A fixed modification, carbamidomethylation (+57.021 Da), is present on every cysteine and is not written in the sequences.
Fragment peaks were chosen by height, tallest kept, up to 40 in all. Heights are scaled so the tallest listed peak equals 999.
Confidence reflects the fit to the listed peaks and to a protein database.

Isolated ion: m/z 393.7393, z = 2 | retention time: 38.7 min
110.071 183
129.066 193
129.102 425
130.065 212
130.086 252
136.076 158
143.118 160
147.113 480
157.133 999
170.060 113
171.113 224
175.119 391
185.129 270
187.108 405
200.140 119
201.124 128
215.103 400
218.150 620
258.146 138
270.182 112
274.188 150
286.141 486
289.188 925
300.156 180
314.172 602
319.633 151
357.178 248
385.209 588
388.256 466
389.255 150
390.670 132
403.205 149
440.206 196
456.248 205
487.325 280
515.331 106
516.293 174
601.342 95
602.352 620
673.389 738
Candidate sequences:
* LADVVAAK: high
Modified residues: none | Elemental formula: C35H63N9O11 | Mass error: -0.8 ppm | Explained intensity: 75% | Bonds covered: 7 of 7 | Protein: N5-carboxyaminoimidazole ribonucleotide mutase (purE, P9WHM1) | Stretches of unproven order: none
Annotation: 129.102 y1-H2O | 130.086 y1-NH3 | 143.118 internal VA-CO | 147.113 y1 | 157.133 a2 | 171.113 internal VA | 185.129 b2 | 187.108 internal DV-CO | 200.140 y2-H2O | 201.124 y2-NH3 | 215.103 internal DV | 218.150 y2 | 270.182 internal VVA | 286.141 internal ADV | 289.188 y3 | 300.156 b3 | 314.172 internal DVV | 385.209 internal ADVV | 388.256 y4 | 487.325 y5 | 602.352 y6 | 673.389 y7

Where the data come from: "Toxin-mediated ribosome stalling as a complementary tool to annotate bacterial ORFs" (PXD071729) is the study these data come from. The analysed material came from Mycobacterium tuberculosis H37Rv. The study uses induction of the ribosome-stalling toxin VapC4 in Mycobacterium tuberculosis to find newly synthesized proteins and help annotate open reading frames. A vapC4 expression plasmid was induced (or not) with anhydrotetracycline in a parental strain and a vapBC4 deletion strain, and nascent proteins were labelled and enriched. Proteins were cut into peptides with trypsin. Recorded on Orbitrap Eclipse.